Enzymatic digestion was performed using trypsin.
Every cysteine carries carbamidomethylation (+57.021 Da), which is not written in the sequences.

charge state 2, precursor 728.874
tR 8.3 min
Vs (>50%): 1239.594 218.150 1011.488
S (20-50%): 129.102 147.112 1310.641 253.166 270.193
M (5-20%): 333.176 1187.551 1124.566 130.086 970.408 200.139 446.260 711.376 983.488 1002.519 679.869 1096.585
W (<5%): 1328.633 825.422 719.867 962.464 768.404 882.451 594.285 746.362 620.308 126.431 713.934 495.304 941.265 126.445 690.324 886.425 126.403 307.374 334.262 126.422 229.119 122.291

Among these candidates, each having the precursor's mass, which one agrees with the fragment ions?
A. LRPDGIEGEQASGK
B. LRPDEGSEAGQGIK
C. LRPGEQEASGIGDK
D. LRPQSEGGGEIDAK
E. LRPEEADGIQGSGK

D.

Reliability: 99%
What each peak is: [(129.10, "y1-H2O"), (130.09, "y1-NH3"), (147.11, "y1"), (200.14, "y2-H2O"), (218.15, "y2"), (229.12, "ID internal"), (253.17, "b2-NH3"), (270.19, "b2"), (333.18, "y3"), (446.26, "y4"), (495.30, "b4"), (594.29, "y12 2+"), (620.31, "b12 2+"), (711.38, "b6"), (719.87, "parent-H2O 2+"), (746.36, "y8"), (768.40, "b7"), (825.42, "b8"), (882.45, "b9"), (983.49, "a10"), (1011.49, "b10"), (1124.57, "b11"), (1187.55, "y12"), (1239.59, "b12"), (1310.64, "b13")]